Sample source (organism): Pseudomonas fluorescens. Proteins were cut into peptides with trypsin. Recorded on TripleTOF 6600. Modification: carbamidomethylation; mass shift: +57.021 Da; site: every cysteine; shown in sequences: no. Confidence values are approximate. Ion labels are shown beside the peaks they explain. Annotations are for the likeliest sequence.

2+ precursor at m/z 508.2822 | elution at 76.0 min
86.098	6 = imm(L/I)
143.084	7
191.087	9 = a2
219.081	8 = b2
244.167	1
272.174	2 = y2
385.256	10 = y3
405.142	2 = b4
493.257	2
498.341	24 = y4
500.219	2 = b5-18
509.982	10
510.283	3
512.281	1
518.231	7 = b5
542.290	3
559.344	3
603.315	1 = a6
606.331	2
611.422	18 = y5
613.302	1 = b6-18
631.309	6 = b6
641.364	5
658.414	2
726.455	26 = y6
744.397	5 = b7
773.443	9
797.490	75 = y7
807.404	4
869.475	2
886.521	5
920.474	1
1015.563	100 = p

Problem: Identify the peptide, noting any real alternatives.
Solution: SMADLILPR (prob. 0.99)